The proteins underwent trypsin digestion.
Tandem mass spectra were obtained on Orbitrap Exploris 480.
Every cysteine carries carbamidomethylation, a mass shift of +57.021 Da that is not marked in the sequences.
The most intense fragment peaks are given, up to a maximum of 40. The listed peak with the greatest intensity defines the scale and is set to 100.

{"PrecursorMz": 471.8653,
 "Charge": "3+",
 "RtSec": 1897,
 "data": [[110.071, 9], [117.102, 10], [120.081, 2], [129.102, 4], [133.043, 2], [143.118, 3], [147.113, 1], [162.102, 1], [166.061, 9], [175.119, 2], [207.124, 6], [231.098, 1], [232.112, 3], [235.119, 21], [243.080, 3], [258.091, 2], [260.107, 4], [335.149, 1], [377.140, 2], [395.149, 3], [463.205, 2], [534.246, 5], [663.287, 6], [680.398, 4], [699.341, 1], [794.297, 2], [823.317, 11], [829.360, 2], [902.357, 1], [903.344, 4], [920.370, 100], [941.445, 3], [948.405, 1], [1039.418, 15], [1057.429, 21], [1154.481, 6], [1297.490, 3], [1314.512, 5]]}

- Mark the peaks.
  175.119 is y1; 335.149 is y2; 463.205 is y3; 534.246 is y4; 663.287 is y5; 823.317 is y6; 920.370 is y7; 1057.429 is y8; 1154.481 is y9; 1314.512 is y10; 260.107 is b2; 902.357 is y7-H2O; 903.344 is y7-NH3; 1039.418 is y8-H2O; 1297.490 is y10-NH3; 207.124 is internal PH-CO; 235.119 is internal PH; 258.091 is internal CP; 395.149 is internal CPH; 110.071 is immonium H; 133.043 is immonium C(cam)

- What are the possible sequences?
  VCPHPCEAQCR
Match confidence: 99%

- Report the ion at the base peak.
  m/z 920.370 is y7: the last 7 residues (PCEAQCR), charge 1+.

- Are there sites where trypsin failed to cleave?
  None were missed.

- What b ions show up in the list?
  b2.